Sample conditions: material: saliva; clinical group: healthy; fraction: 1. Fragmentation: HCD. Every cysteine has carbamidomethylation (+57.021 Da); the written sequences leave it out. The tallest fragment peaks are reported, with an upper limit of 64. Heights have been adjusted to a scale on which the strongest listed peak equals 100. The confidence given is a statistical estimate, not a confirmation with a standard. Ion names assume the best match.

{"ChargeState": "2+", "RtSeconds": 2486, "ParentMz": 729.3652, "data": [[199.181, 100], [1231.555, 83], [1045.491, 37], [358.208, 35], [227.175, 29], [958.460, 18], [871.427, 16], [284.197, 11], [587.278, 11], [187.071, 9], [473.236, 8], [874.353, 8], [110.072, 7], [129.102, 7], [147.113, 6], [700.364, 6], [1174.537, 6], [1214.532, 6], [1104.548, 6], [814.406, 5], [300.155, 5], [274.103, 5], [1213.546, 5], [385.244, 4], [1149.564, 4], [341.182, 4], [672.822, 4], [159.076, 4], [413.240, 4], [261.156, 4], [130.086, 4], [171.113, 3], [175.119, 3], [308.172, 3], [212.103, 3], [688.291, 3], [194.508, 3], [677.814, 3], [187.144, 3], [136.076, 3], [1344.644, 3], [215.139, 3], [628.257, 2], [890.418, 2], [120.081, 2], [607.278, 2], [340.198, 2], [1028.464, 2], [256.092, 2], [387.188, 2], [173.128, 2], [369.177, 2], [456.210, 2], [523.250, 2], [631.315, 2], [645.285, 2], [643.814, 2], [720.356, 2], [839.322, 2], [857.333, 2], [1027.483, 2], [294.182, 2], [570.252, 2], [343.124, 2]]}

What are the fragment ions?
- y1+, 147.113
- y2+, 261.156
- y3+, 358.208
- y4+, 473.236
- y5+, 587.278
- y6+, 700.364
- y7+, 814.406
- y8+, 871.427
- y9+, 958.460
- y10+, 1045.491
- y10++, 523.250
- y11+, 1174.537
- y12+, 1231.555
- y13+, 1344.644
- y13++, 672.822
- b2+, 227.175
- b3+, 284.197
- b4+, 413.240
- y1-H2O+, 129.102
- y1-NH3+, 130.086
- y3-H2O+, 340.198
- y3-NH3+, 341.182
- y4-NH3+, 456.210
- y5-NH3+, 570.252
- y10-H2O+, 1027.483
- y10-NH3+, 1028.464
- y12-H2O+, 1213.546
- y12-NH3+, 1214.532
- y12-H2O++, 607.278
- a2+, 199.181
- a4+, 385.244
- precursor-H2O++, 720.356
- int GE-CO, 159.076
- int IG, 171.113
- int GE, 187.071
- int PN, 212.103
- int GES-H2O, 256.092
- int GES, 274.103
- int IGE, 300.155
- int IGES, 387.188

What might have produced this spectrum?
LIGESSGNLNDPNK, probability 99%

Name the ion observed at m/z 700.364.
m/z 700.364 is labelled y6+, which refers to the last 6 residues (LNDPNK), charge 1+.

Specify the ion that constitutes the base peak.
The peak at m/z 199.181 belongs to a2+, i.e. the first 2 residues (LI), charge 1+, minus CO.

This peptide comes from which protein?
Ras GTPase-activating-like protein IQGAP1 (IQGAP1, P46940), residues 1340 to 1353.